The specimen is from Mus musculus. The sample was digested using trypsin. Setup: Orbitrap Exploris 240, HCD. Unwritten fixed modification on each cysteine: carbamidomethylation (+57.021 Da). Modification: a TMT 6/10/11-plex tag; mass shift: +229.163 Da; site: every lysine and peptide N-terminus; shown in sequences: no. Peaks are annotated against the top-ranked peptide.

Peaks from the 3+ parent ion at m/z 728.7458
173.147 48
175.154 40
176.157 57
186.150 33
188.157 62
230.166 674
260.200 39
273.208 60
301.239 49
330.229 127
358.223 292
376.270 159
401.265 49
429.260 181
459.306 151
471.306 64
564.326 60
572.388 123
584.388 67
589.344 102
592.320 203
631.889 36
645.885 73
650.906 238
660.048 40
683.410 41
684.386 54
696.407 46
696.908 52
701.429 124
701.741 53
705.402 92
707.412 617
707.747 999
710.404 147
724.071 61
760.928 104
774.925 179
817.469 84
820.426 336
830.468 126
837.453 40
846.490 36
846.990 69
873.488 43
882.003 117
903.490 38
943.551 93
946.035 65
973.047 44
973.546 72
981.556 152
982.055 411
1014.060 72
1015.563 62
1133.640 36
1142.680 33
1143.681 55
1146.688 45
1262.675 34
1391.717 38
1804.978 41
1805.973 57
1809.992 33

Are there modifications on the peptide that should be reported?
Yes, report oxidation on M11.

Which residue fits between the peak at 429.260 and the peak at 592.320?
The spacing of 163.060 matches tyrosine (Y), whose residue mass is 163.063.

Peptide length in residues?
A total of 12 residues.

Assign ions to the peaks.
intact tag 230.166 | a1 330.229 | b1 358.223 | y1 376.270 | a2 401.265 | b2 429.260 | y2-CH4SO 459.306 | a3 564.326 | y3-CH4SO 572.388 | b6^2 589.344 | b3 592.320 | b7^2 645.885 | y4-CH4SO 701.429 | b4 705.402 | p-CH4SO^3 707.412 | p-CH4SO^3 13C 707.747 | b8^2 710.404 | b9^2 774.925 | b5 820.426 | y5-CH4SO 830.468 | y6-CH4SO 943.551 | y11-NH3 1809.992

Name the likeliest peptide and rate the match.
QAYIDKLEELM[Oxidation]K
Posterior probability: 99%
Close rivals: none